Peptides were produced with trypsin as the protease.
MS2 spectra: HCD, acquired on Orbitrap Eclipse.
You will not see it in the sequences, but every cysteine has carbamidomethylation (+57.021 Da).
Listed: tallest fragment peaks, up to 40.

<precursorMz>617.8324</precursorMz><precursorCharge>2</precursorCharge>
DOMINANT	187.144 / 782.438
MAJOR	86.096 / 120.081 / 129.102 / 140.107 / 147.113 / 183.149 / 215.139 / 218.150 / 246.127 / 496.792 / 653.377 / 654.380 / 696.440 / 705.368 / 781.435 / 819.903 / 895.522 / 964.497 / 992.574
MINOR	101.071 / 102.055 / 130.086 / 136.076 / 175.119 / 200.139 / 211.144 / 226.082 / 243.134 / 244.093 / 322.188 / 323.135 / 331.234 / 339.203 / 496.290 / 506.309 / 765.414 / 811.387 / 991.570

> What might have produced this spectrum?
ENPLQFK[+56.0262]FR, 0.90

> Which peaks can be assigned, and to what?
175.119: y1
322.188: y2
506.309: y3
653.377: y4
781.435: y5
991.570: y7
496.290: y7^2+
244.093: b2
226.082: b2-H2O
323.135: b3-H2O
102.055: a1
339.203: int. PLQ
86.096: Imm-L/I
101.071: Imm-Q
120.081: Imm-F